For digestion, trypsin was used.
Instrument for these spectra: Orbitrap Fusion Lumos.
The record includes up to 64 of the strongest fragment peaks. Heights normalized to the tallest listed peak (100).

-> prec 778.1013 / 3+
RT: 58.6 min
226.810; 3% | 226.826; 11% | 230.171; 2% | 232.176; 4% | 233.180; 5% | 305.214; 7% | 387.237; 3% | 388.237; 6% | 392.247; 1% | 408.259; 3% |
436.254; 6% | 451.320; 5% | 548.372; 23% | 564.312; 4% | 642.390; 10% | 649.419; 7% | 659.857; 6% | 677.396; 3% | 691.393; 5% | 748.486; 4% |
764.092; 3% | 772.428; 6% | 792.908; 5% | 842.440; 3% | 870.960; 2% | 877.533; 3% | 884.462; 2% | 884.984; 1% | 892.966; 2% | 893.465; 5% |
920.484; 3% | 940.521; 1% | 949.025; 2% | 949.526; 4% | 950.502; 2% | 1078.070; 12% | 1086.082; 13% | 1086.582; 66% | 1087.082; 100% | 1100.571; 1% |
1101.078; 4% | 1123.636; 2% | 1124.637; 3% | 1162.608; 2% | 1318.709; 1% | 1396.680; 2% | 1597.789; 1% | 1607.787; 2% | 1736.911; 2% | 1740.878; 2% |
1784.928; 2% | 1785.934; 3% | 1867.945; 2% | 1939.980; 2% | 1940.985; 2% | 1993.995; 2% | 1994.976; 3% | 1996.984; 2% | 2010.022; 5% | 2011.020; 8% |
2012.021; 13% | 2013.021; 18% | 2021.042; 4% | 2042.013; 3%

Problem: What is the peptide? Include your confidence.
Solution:
1) (tmtpro)-MQLNEELRHEVTPK(tmtpro) | high

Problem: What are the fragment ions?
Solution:
ion	m/z
y(1)	451.320
y(2)	548.372
y(3)	649.419
y(4)	748.486
y(5)	877.533
y(8)^2	642.390
y(13)^2	949.025
b(1)	436.254
b(2)	564.312
b(3)	677.396
b(5)	920.484
b(7)	1162.608
b(8)	1318.709
b(8)^2	659.857
b(10)^2	792.908
b(11)^2	842.440
b(12)	1784.928
b(12)^2	892.966
a(1)	408.259
prec-NH3^3	772.428
cleaved tag	305.214
b(12)^2 M+1	893.465
y(13)^2 M+1	949.526
b(12) M+1	1785.934

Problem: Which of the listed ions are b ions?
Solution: b1, b2, b3, b5, b7, b8, b10, b11 and b12.